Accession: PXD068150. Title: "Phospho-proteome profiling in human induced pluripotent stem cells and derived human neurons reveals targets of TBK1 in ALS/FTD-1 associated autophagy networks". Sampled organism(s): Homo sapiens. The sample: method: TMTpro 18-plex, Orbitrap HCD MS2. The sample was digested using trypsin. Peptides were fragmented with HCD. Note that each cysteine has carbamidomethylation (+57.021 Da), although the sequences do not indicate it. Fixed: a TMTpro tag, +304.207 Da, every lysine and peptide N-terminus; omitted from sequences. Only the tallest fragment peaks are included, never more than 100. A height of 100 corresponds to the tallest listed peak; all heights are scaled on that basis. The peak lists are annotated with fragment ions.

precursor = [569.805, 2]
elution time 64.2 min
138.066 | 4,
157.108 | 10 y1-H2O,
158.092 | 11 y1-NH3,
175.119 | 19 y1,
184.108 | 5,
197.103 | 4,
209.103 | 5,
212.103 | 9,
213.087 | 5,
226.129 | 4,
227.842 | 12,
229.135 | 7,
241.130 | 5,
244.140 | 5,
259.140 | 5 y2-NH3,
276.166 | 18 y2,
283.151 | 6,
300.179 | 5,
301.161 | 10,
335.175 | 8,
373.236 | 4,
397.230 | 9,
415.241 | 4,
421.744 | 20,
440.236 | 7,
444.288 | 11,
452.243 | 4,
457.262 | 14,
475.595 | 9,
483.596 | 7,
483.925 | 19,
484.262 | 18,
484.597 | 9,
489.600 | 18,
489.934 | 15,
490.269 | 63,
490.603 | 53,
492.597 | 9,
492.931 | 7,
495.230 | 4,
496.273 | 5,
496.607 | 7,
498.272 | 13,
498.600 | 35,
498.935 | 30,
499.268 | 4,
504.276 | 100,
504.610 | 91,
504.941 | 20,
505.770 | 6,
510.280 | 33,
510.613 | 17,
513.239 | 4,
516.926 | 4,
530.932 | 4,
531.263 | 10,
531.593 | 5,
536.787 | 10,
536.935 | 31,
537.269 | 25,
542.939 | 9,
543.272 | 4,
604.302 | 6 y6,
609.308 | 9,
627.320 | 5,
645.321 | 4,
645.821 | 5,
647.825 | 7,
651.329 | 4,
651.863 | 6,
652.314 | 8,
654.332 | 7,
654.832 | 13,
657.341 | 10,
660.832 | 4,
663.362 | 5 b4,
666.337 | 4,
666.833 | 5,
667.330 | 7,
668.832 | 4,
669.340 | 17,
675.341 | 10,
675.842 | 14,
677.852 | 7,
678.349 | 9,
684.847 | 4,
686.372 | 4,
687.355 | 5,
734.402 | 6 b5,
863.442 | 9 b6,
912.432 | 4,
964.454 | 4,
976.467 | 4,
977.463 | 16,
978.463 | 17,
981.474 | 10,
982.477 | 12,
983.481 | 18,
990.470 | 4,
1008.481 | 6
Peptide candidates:
1) TEAGAETR: strong
Bond coverage: 5 of 7
From protein: ATP-dependent RNA helicase DDX24 (DDX24, Q9GZR7)
Protein positions: 279-286
Species: Homo sapiens
Neutral mass: 1137.595 Da
Residues whose order the peaks leave open: T1-E2, A3-G4